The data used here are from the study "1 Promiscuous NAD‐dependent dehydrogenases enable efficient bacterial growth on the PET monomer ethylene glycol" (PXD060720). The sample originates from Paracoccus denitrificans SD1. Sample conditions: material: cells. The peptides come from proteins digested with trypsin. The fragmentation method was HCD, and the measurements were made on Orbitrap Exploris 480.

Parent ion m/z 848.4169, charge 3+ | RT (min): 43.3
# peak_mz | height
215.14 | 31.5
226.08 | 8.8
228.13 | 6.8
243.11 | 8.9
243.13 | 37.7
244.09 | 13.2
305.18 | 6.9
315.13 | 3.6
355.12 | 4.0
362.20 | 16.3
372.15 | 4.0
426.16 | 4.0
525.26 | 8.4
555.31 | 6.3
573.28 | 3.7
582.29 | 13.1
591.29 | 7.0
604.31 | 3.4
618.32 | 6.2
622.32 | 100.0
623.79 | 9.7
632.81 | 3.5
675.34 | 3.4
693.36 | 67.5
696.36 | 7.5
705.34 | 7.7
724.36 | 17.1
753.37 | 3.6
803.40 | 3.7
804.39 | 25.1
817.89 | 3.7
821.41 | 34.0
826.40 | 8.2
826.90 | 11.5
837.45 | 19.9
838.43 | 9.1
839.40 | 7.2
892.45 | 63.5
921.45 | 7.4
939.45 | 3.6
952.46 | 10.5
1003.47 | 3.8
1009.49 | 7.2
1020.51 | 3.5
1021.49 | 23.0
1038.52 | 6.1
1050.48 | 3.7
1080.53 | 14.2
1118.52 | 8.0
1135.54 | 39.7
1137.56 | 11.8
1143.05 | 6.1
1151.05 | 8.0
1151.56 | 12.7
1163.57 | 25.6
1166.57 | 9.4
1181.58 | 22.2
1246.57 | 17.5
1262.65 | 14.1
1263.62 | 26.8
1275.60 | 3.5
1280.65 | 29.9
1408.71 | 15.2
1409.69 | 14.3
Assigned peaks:
305.18  y3
362.20  y4
525.26  y5
622.32  y6
693.36  y7
821.41  y8
892.45  y9
1021.49  y10
1135.54  y11
1151.05  y23^2
243.13  b2
724.36  b7
837.45  b8
952.46  b9
1009.49  b10
1080.53  b11
1181.58  b12
591.29  b12^2
1280.65  b13
1408.71  b14
826.40  b16^2
604.31  y6-H2O
675.34  y7-H2O
803.40  y8-H2O
804.39  y8-NH3
1003.47  y10-H2O
1118.52  y11-NH3
1246.57  y12-NH3
623.79  y12-NH3^2
1163.57  b12-H2O
582.29  b12-H2O^2
1262.65  b13-H2O
753.37  b15-NH3^2
817.89  b16-NH3^2
215.14  a2
226.08  internal-NE-H2O
228.13  internal-VQ
243.11  internal-QN
244.09  internal-NE
315.13  internal-NEA
372.15  internal-QNE
826.90  b16^2 iso1
1151.56  y23^2 iso1
Plausible peptides:
* LETGSVHIN(+0.98)GATVQNEAQAPYGGTK 95%
Modified residues: deamidation on N9 | Calculated mass: 2542.2300 Da | Explained intensity: 84% | From protein: Aldehyde dehydrogenase (Pden_0180, A1AYF2) | Location: 426-450 | Residues whose order the peaks leave open: L1-E2, T3-H7, G23-K25